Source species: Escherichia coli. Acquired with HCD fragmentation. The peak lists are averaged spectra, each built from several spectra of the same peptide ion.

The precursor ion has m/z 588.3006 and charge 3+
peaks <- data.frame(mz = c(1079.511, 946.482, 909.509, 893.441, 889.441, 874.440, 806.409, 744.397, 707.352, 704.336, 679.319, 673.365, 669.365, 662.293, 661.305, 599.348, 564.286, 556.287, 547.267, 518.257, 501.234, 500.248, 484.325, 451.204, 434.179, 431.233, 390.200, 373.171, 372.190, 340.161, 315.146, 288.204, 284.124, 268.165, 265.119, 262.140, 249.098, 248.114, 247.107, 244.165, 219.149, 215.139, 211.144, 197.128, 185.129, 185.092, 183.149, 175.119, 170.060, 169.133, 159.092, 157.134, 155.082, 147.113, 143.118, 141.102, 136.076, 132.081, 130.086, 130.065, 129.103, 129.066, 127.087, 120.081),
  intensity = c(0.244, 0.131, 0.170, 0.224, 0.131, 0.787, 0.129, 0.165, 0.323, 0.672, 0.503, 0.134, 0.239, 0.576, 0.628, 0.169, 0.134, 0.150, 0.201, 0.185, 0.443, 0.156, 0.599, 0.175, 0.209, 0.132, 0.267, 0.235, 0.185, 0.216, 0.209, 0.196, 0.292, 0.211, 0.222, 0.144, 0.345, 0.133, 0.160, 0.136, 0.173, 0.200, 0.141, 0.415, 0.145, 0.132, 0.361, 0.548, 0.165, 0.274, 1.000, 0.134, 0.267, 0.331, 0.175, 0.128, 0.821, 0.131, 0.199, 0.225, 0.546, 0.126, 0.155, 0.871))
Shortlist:
1) QHANLDPLGLWQQDK (99%)
Mods: none | Elemental formula: C78H119N23O24 | Share of listed intensity explained: 53% | Source protein: 2-oxoglutarate dehydrogenase E1 component (sucA, P0AFG3) | Order taken from the database: Q1-N4, P7-L8
Fragment assignments: 159.09 (immonium W), 874.44 (y7), 704.34 (y5), 661.31 (b6-H2O), 662.29 (b6-NH3), 129.10 (y1-H2O), 679.32 (b6), 501.23 (y4-NH3), 183.15 (internal PL-CO), 249.10 (b2-NH3), 147.11 (y1), 390.20 (y3), 373.17 (y3-NH3), 340.16 (b6++), 268.17 (internal PLG), 315.15 (internal WQ), 434.18 (b4-NH3), 547.27 (b5-NH3), 130.09 (y1-NH3), 372.19 (y3-H2O), 518.26 (y4), 451.20 (b4), 500.25 (y4-H2O), 556.29 (internal LWQQ), 262.14 (y2), 211.14 (internal PL), 564.29 (b5), 248.11 (b2-H2O), 946.48 (b9), 889.44 (b8)